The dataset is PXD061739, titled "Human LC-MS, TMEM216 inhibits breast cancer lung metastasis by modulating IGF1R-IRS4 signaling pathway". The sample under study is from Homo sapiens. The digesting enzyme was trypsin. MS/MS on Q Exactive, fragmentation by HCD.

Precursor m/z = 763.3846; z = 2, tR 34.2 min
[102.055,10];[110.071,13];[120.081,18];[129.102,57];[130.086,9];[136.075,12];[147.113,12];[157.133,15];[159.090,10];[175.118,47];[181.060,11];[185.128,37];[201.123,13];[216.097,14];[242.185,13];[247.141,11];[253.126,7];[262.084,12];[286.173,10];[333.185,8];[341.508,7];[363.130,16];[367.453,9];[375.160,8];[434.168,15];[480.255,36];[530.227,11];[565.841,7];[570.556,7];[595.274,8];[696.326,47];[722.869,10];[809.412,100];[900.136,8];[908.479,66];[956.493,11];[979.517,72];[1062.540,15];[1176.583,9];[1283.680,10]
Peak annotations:
175.118	y1 +R
333.185	y3 +SA
480.255	y4 +F
595.274	y5 +D
696.326	y6 +T
809.412	y7 +I
908.479	y8 +V
979.517	y9 +A
185.128	b2 +LA
286.173	b3 +T
530.227	b5-NH3
157.133	a2
216.097	internal-TN
262.084	internal-NM(+15.99)
363.130	internal-TNM(+15.99)
434.168	internal-ATNM(+15.99)
120.081	imm. F
Call: LATNM(+15.99)AVITDFSAR 99%
Elemental formula: C65H108N18O22S
Cleavages seen: 10 of 13
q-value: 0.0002
Taxon: Homo sapiens